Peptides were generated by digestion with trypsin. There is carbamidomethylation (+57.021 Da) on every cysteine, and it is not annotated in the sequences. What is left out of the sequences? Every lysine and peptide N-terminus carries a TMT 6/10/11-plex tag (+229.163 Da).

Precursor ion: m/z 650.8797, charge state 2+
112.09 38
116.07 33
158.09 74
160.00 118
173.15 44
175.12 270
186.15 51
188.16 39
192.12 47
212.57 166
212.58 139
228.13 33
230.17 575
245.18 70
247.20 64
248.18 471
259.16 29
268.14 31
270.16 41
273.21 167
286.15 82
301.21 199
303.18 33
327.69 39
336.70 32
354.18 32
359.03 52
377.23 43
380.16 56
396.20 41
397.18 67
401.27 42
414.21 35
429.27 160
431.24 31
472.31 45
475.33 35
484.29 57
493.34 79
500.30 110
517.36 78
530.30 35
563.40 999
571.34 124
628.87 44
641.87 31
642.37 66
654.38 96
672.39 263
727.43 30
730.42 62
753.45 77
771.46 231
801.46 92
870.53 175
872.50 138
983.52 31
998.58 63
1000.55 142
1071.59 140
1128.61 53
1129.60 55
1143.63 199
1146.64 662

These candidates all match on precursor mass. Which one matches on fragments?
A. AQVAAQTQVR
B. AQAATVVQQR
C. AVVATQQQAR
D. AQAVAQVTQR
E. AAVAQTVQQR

Answer: B, AQAATVVQQR. Number of matched b and y ions: 5 for A, 16 for B, 3 for C, 9 for D and 9 for E.

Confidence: almost certain
Peak labels: 230.17 (whole tag), 175.12 (y1), 672.39 (b5), 771.46 (b6), 301.21 (b1), 870.53 (b7), 273.21 (a1), 429.27 (b2), 1000.55 (y9), 872.50 (y8), 571.34 (b4), 500.30 (b3), 654.38 (b5-H2O), 801.46 (y7), 286.15 (y2-NH3), 753.45 (b6-H2O), 158.09 (y1-NH3), 642.37 (precursor-NH3^2), 998.58 (b8), 730.42 (y6), 472.31 (a3), 401.27 (a2), 112.09 (imm R-NH3), 530.30 (y4), 414.21 (y3-NH3), 303.18 (y2), 983.52 (y9-NH3), 641.87 (precursor-H2O^2), 431.24 (y3)